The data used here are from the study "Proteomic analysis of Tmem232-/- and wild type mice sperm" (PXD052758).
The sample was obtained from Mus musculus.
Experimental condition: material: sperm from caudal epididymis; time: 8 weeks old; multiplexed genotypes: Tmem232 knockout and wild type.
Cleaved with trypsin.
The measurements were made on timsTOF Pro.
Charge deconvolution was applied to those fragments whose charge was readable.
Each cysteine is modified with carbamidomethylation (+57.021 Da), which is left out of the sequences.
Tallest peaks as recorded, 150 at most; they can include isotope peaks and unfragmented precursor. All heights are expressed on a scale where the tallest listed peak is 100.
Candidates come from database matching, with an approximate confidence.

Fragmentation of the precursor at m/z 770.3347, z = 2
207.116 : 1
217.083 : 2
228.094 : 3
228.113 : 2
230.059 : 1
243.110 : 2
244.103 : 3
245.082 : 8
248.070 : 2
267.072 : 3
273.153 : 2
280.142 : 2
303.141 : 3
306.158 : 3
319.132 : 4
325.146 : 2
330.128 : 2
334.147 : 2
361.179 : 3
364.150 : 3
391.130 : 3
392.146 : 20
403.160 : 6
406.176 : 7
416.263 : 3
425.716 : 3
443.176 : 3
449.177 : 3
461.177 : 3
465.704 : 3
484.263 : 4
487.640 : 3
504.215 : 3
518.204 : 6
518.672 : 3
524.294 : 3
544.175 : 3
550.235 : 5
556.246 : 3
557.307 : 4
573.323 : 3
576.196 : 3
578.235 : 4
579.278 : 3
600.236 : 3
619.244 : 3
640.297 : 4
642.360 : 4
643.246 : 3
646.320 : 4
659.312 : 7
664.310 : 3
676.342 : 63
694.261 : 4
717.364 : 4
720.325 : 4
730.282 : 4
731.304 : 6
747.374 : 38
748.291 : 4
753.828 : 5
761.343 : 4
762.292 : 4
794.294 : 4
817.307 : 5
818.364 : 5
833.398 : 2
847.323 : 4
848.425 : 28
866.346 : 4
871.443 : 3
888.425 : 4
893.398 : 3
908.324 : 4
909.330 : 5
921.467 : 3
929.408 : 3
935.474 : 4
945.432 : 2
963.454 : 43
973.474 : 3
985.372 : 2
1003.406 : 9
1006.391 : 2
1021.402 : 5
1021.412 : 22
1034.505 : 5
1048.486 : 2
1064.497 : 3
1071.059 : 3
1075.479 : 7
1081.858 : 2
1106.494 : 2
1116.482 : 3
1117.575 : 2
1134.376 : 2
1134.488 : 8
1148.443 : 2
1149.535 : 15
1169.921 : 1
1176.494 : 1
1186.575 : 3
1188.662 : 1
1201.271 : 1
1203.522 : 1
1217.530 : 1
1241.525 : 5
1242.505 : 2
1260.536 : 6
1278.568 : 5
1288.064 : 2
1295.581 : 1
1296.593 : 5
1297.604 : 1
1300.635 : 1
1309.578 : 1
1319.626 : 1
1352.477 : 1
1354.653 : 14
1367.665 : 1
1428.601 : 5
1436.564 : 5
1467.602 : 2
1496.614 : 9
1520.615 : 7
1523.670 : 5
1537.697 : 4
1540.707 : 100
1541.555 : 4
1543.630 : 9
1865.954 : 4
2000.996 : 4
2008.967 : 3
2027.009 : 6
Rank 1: SCAAAGTECLISGWG
How sure: high
Monoisotopic mass: 1538.6494 Da
Error: +3.6 ppm
Backbone bonds with an ion: 9 of 14
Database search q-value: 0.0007
Protein: Trypsin (P00761)
Species: Sus scrofa
Measured neutral mass: 1538.655 Da
Termini: one end was not made by the enzyme
Order not fixed by the main ion series: S1-C2, S12-G13, W14-G15
Ions assigned:
| m/z | ion |
|---|---|
| 230.059 | b2-H2O |
| 248.070 | b2 |
| 406.176 | y4 |
| 443.176 | b5-H2O |
| 461.177 | b5 |
| 518.204 | b6 |
| 619.244 | b7 |
| 730.282 | b8-H2O |
| 748.291 | b8 |
| 908.324 | b9 |
| 1003.406 | b10-H2O |
| 1021.412 | b10 |
| 1106.494 | a11 |
| 1116.482 | b11-H2O |
| 1134.488 | b11 |
| 1203.522 | b12-H2O |
| 1260.536 | b13-H2O |
| 1278.568 | b13 |